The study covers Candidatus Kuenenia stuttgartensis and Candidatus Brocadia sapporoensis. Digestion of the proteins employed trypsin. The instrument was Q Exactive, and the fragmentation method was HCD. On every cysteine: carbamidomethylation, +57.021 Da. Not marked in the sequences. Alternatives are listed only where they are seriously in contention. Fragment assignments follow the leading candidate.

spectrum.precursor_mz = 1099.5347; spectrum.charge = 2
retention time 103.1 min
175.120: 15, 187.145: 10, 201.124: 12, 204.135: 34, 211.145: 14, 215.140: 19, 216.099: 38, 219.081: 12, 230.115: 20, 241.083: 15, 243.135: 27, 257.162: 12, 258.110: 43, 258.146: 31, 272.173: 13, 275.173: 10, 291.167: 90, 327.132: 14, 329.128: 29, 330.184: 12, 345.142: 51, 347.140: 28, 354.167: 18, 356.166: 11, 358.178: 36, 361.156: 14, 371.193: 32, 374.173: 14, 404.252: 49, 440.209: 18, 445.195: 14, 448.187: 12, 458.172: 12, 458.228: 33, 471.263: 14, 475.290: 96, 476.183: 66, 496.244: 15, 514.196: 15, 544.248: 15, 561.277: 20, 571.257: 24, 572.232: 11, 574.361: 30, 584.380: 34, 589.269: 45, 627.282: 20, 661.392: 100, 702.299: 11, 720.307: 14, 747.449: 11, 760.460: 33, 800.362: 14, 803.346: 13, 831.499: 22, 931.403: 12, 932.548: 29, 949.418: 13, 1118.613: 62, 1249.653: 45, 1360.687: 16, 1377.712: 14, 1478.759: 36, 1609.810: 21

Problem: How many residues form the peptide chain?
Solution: 21 amino acid residues.

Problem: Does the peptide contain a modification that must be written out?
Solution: Nope.

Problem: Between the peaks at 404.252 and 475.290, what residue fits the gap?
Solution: The separation is 71.038, consistent with alanine (A) at residue mass 71.037.

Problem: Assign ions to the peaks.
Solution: y2 +GK at 204.135 | y3 +S at 291.167 | y4 +L at 404.252 | y5 +A at 475.290 | y6 +V at 574.361 | y7 +S at 661.392 | y8 +V at 760.460 | y9 +A at 831.499 | y10 +T at 932.548 | y12 +GE at 1118.613 | y13 +M at 1249.653 | y14 +Q at 1377.712 | y15 +T at 1478.759 | y16 +M at 1609.810 | b2 +MS at 219.081 | b3 +Q at 347.140 | b4 +E at 476.183 | b5 +L at 589.269 | b6 +M at 720.307 | b8 +TQ at 949.418 | y14-NH3 at 1360.687 | b3-H2O at 329.128 | b4-H2O at 458.172 | b5-H2O at 571.257 | b6-H2O at 702.299 | b7-H2O at 803.346 | b8-H2O at 931.403 | a4 at 448.187 | a5 at 561.277 | int. LS at 201.124 | int. EL-CO at 215.140 | int. SQ at 216.099 | int. TQ at 230.115 | int. EL at 243.135 | int. QE at 258.110 | int. AVS at 258.146 | int. SQE-H2O at 327.132 | int. SQE at 345.142 | int. MTQ at 361.156 | int. QEL at 371.193 | int. SQEL at 458.228

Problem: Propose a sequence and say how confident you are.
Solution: MSQELMTQMGETAVSVALSGK, 99%

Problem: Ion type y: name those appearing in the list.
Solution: y2, y3, y4, y5, y6, y7, y8, y9, y10, y12, y13, y14, y15 and y16.

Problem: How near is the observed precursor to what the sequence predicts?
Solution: The calculated value is m/z 1099.5287, and the resulting error is +5.4 ppm.

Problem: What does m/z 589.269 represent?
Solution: The signal at m/z 589.269 corresponds to b5, namely the first 5 residues (MSQEL), charge 1+.

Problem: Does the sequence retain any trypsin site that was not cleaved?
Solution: None.